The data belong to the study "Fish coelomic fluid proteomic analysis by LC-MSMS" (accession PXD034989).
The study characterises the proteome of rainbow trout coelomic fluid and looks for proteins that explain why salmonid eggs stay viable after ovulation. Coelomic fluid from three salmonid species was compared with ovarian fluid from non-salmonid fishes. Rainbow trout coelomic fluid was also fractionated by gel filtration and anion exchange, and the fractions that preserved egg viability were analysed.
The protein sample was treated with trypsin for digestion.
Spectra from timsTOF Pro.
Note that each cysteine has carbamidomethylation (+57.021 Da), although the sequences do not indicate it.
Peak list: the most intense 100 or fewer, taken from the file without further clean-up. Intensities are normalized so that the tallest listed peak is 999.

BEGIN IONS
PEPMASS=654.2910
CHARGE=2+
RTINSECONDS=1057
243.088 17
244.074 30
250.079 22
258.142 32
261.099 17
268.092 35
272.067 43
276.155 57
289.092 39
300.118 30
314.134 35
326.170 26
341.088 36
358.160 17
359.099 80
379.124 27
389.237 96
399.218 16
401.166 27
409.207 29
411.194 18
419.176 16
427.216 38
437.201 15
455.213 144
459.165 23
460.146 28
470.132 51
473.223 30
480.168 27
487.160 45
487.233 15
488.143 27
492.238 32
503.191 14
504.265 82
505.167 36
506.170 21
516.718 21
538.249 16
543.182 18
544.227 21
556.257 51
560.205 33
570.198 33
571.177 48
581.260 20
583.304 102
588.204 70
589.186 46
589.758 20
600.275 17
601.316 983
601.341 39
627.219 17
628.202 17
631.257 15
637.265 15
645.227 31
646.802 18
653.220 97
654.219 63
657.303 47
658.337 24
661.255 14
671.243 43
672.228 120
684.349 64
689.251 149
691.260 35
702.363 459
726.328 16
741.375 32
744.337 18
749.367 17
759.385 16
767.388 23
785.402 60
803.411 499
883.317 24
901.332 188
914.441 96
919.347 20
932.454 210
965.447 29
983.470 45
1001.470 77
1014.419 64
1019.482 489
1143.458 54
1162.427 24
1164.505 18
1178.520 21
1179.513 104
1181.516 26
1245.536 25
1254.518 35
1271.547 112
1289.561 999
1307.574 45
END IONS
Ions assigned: 258.14 = y(2)-18, 261.10 = a(2), 272.07 = b(2)-17, 276.16 = y(2), 289.09 = b(2), 314.13 = internal TPD, 326.17 = internal PDL, 358.16 = internal DLE, 359.10 = b(3)-17, 389.24 = y(3), 419.18 = internal SETT, 427.22 = internal TPDL, 455.21 = internal PDLE, 487.16 = b(4)-18, 487.23 = y(4)-17, 488.14 = b(4)-17, 504.27 = y(4), 505.17 = b(4), 506.17 = b(4) iso1, 581.26 = y(10)-18(2+), 583.30 = y(5)-18, 588.20 = b(5)-18, 589.19 = b(5)-17, 601.32 = y(5), 684.35 = y(6)-18, 689.25 = b(6)-18, 702.36 = y(6), 785.40 = y(7)-18, 803.41 = y(7), 901.33 = b(8)-18, 914.44 = y(8)-18, 919.35 = b(8), 932.45 = y(8), 1001.47 = y(9)-18, 1014.42 = b(9)-18, 1019.48 = y(9), 1143.46 = b(10)-18, 1179.51 = y(10), 1307.57 = parent
Assignment: QCSETTPDLEK
Conf.: very strong
PTMs: only the fixed ones | Elemental formula: C52H86N14O23S | Calculated mass: 1306.5711 Da | Matched intensity: 62% | Source protein: Serotransferrin (tfa, A0A8D0AFZ3) | Observed mass: 1306.567 Da | Residues whose order the peaks leave open: E10-K11